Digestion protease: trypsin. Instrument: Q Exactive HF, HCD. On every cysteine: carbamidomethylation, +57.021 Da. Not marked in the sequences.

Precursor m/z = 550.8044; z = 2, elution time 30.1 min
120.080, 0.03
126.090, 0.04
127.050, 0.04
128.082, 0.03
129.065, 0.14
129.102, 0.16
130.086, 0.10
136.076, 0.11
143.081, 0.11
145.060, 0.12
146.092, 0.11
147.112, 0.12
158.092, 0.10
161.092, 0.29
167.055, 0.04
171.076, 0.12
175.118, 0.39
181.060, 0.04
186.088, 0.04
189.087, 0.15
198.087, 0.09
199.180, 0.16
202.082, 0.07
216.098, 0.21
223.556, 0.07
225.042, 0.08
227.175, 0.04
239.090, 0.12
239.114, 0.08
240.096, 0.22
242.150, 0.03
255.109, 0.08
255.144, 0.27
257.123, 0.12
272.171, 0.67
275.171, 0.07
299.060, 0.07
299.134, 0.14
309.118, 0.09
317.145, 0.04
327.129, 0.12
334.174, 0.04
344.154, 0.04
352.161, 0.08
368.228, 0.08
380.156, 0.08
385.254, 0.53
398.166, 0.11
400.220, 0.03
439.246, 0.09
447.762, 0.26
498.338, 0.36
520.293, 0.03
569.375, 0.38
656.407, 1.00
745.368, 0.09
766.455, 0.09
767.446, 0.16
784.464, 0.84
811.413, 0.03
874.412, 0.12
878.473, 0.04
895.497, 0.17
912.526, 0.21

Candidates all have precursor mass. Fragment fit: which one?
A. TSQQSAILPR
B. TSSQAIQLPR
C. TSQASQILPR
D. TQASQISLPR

Candidate A: TSQQSAILPR. The matched b and y ions number 10 for A, 5 for B, 8 for C and 3 for D.

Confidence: 0.99
Peak identities:
y1 175.12
y2 272.17
y3 385.25
y4 498.34
y5 569.38
y6 656.41
y7 784.46
y8 912.53
b2 189.09
b3 317.15
y1-NH3 158.09
y2-NH3 255.14
y3-NH3 368.23
y7-H2O 766.46
y8-NH3 895.50
y8-H2O 2+ 447.76
b2-H2O 171.08
b3-H2O 299.13
a2 161.09
SQ-H2O internal 198.09
IL-CO internal 199.18
SQ internal 216.10
IL internal 227.18
QQ internal 257.12
SQQ internal 344.15
QSAI internal 400.22